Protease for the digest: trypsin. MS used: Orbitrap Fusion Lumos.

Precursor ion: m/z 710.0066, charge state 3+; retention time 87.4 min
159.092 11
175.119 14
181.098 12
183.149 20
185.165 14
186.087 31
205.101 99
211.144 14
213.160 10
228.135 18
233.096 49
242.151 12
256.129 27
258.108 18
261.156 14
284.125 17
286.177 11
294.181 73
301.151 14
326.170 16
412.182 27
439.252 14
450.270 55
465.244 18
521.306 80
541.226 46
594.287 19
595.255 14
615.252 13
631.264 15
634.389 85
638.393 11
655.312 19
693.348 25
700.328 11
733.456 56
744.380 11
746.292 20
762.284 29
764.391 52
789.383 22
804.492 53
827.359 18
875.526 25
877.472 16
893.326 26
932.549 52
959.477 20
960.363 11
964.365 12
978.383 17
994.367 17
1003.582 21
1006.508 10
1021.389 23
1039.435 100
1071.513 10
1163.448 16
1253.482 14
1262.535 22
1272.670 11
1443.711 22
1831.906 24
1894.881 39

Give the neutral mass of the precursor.
2126.998 Da, calculated as (m/z − 1.00728) × 3.

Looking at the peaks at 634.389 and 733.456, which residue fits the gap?
The difference is 99.067, which corresponds to valine (V), residue mass 99.068.

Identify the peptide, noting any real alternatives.
1) TMMYQHADM(ox)AGAAVIAGVFK [0.90]
2) TMM(ox)YQHADMAGAAVIAGVFK [0.10]
The site of the modification is ambiguous.

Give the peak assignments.
int VI-CO at 185.165; a2 at 205.101; int VI at 213.160; int AGV at 228.135; b2 at 233.096; int AAV at 242.151; y5^2 at 261.156; y2 at 294.181; y4 at 450.270; y5 at 521.306; y6 at 634.389; y7 at 733.456; y8 at 804.492; y9 at 875.526; y10 at 932.549; b8-H2O at 960.363; b8 at 978.383; y11 at 1003.582; b11 at 1253.482; y18-CH4SO at 1831.906

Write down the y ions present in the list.
y2, y4, y5, y6, y7, y8, y9, y10 and y11.